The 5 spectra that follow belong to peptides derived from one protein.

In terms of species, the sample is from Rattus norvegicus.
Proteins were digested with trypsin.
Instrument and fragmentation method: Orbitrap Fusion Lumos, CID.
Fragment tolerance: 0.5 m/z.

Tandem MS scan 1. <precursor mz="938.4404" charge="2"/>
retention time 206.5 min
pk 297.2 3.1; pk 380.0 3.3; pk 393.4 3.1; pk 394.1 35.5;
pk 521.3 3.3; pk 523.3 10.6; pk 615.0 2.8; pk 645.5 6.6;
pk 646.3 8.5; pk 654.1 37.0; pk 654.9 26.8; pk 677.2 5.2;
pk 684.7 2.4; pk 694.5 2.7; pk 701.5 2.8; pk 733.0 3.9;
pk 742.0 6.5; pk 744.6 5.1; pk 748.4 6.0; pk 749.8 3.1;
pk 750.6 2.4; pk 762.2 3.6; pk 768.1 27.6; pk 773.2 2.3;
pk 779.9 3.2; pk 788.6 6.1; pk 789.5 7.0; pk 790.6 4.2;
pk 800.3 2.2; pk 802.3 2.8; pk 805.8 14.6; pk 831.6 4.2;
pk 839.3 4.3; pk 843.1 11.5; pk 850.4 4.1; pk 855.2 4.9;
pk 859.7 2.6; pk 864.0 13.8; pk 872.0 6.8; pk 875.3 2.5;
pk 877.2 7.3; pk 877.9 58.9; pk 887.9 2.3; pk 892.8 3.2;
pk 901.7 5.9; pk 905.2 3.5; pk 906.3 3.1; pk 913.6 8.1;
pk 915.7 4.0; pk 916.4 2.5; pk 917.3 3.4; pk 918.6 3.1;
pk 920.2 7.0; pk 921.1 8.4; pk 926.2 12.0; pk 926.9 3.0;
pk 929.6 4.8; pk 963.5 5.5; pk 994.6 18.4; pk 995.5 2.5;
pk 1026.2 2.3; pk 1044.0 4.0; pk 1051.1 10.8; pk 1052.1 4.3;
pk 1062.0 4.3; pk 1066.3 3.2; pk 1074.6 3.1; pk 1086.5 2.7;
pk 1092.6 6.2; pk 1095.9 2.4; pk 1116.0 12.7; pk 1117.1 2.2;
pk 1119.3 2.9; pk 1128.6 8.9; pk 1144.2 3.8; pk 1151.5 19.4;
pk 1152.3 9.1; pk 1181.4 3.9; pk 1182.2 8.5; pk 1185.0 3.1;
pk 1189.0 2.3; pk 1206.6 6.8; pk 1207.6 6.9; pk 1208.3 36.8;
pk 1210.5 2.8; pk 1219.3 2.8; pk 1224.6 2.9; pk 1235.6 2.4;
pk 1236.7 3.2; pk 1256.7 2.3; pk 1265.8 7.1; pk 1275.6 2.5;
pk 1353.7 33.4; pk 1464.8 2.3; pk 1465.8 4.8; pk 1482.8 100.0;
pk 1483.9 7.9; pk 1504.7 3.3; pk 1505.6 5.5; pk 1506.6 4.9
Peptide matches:
  (+229.16)-YQVQSQENFEPFM | firm, 99%
Fragment matches: b10 1482.8; y3 394.1; b9 1353.7; y4 523.3; y9 1128.6; y7 913.6; b8 1206.6; b7 1092.6; b4 748.4; b6 963.5; b2 521.3; y2 297.2; b1 393.4; b7-18 1074.6; y10 1256.7; b10-18 1464.8

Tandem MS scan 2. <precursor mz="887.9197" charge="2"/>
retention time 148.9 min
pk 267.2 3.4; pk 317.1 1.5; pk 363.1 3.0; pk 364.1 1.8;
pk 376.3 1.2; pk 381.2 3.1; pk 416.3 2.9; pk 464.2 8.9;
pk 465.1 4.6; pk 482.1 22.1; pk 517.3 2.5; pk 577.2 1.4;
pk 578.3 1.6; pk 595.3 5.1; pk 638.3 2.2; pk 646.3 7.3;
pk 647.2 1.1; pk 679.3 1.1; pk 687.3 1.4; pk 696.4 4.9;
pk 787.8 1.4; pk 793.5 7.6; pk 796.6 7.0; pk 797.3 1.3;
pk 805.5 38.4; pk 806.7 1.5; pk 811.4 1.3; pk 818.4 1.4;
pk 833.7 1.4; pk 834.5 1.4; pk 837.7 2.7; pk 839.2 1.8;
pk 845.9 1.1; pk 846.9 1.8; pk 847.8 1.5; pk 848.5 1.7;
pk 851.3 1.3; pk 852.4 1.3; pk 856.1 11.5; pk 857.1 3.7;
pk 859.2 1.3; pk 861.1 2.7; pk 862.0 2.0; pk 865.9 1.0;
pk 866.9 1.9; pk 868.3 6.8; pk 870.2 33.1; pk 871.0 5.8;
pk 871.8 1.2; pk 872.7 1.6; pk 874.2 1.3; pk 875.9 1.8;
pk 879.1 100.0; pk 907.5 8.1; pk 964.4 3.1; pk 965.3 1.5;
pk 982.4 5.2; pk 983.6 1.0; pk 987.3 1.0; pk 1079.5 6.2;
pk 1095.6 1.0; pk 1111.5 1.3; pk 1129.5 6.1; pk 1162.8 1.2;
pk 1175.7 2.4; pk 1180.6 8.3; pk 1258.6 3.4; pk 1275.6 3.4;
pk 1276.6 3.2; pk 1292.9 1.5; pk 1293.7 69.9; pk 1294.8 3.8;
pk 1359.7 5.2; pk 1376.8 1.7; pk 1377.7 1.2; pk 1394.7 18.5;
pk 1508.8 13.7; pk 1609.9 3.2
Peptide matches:
  (+229.16)-SVTEFNGDTITNTM(+15.99) | firm, 99%
Fragment matches: p-18^2 879.1; b10 1293.7; y4 482.1; b11 1394.7; b12 1508.8; y4-18 464.2; b9 1180.6; b6 907.5; b5 793.5; b4 646.3; y8 868.3; b8 1079.5; y10 1129.5; y9 982.4; y12 1359.7; y5 595.3; y6 696.4; b10 13C 1294.8; y2 267.2; y11 1258.6; b10-18 1275.6; b13 1609.9; y3 381.2; y3-18 363.1; b2 416.3; b3 517.3; b4 13C 647.2; y9 13C 983.6

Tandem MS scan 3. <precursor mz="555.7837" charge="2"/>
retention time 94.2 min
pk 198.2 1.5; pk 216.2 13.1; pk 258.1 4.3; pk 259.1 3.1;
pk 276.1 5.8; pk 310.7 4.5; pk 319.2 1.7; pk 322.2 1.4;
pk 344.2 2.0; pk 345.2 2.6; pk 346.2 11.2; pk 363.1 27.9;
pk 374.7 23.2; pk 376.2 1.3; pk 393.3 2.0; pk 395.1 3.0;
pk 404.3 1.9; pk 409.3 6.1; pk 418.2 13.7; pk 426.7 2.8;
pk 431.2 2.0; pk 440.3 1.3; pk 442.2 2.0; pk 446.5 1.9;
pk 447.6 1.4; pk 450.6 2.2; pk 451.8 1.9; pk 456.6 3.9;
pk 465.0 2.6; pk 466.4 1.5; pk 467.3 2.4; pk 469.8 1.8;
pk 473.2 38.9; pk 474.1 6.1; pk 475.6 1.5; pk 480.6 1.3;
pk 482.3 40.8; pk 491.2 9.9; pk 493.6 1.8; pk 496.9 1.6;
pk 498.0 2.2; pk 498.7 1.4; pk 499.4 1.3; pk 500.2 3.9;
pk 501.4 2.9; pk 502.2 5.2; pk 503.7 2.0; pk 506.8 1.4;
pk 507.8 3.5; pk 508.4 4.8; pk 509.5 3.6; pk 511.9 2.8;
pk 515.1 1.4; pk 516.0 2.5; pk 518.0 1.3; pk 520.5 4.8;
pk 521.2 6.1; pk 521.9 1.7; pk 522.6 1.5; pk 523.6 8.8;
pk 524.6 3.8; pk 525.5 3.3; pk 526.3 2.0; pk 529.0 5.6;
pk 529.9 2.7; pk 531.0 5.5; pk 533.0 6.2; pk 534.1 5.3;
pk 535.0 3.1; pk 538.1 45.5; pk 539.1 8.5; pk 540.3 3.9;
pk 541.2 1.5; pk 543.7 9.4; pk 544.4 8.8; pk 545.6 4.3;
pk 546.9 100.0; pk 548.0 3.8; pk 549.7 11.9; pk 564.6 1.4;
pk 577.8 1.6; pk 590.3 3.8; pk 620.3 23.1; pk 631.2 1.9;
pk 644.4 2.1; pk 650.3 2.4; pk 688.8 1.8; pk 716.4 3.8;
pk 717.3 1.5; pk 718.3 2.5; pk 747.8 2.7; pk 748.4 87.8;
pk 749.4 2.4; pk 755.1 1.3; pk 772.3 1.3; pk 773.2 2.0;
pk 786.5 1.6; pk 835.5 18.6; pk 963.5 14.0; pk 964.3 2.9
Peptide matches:
  (+229.16)-YQVQSQE | firm, 99%
Fragment matches: p-18^2 546.9; b4 748.4; y4-18 473.2; y3 363.1; b3 620.3; b5 835.5; b6 963.5; y3-17 346.2; y4 491.2; b2 521.2; y2 276.1; y2-18 258.1; y5 590.3; y3-18 345.2; y6 718.3; b4 13C 749.4; b1 393.3

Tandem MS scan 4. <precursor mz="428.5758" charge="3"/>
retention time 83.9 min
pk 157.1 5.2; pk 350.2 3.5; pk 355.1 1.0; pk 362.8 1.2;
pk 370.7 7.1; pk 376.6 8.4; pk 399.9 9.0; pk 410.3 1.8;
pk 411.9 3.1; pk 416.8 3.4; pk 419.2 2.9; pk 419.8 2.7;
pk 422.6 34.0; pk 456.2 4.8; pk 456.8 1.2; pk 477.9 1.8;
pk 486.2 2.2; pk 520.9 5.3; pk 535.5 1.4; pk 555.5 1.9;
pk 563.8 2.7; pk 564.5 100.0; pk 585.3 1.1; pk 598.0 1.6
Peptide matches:
  GVSEIVHEGK(+229.16) | firm, 99%
Fragment matches: y8^2 564.5; p-18^3 422.6; y5^2 399.9; y8^3 or y1 376.6; y7^2 520.9; b2 157.1; y6^2 456.2; y4^2 350.2; b5 486.2

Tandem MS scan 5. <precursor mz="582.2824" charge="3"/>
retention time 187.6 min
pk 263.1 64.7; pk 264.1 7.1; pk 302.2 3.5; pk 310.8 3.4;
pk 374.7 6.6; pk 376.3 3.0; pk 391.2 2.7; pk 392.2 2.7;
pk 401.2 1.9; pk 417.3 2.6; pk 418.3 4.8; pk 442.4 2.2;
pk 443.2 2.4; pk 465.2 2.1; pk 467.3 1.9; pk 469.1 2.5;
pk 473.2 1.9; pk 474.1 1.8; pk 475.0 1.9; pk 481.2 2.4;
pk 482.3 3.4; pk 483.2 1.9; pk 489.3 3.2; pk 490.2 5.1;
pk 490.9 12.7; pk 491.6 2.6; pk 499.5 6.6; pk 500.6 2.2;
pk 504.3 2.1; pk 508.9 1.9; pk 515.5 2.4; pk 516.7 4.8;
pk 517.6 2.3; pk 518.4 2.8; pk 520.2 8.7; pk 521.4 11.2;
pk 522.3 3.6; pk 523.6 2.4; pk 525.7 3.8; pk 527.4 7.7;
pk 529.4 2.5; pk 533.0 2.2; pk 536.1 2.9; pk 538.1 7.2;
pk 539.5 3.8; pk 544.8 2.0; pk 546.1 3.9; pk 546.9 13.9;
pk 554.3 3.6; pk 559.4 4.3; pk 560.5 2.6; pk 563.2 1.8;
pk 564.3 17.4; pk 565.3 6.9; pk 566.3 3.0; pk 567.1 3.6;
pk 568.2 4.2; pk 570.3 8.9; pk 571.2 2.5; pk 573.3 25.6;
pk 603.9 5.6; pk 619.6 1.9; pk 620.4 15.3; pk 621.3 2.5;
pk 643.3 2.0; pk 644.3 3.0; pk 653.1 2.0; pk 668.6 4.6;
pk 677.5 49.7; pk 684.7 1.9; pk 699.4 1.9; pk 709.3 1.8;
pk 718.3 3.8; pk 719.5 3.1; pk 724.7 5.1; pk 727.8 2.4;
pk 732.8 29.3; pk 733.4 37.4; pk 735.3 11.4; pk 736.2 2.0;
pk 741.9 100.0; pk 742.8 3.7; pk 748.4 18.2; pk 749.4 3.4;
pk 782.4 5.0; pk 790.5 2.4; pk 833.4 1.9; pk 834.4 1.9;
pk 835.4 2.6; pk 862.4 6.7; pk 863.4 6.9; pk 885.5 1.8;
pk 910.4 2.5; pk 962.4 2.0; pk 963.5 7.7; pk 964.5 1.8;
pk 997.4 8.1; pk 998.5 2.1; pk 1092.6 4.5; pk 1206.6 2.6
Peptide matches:
  (+229.16)-YQVQSQENFEPF | firm, 99%
Fragment matches: b10^2 741.9; y2 263.1; b9^2 677.5; b10-18^2 732.8; b4 748.4; b3 620.4; b7^2 546.9; b2 521.4; y8 997.4; b6 963.5; b7 1092.6; b2 13C 522.3; b4 13C 749.4; b6^2 482.3; y3 392.2; b8 1206.6; b5 835.4; y7 910.4; b3 13C 621.3; y8 13C 998.5; b2-17 504.3; b6 13C 964.5

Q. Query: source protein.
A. Fatty acid-binding protein, liver (Fabp1, P02692).

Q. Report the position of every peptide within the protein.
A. YQVQSQE (7-13), YQVQSQENFEPF (7-18), YQVQSQENFEPFM (7-19), GVSEIVHEGK (37-46), SVTEFNGDTITNTM (100-113).

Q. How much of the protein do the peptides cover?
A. The covered part amounts to 37 of 127 residues (29%).